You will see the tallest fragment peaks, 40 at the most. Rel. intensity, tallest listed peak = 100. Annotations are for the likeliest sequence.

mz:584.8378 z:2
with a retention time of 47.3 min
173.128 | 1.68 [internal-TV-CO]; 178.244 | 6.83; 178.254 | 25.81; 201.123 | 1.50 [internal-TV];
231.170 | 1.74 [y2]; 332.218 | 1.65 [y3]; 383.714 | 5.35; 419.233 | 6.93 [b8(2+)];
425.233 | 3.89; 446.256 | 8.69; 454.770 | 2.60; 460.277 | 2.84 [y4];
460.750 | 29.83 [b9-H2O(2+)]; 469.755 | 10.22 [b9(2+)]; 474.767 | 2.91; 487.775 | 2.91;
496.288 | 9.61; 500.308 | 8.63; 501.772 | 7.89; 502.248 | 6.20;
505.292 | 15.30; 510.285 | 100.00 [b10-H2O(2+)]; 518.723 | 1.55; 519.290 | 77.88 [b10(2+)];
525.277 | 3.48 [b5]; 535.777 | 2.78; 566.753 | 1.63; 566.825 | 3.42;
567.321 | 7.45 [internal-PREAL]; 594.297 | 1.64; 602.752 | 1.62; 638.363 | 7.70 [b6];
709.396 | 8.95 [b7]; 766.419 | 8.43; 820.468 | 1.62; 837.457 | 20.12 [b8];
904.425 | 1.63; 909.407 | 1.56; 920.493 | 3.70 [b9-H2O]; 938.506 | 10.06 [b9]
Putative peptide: APREALAQTVL (prob. 99%)
Modified residues: none
Molecular formula: C51H89N15O16
Calculated monoisotopic mass: 1167.6612 Da
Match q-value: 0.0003
Order not fixed by the main ion series: A1-A5

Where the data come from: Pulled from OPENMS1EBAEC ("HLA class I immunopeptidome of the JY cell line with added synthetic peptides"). This one is from Homo sapiens. The samples were not digested with a protease. Fragmentation was done with CID.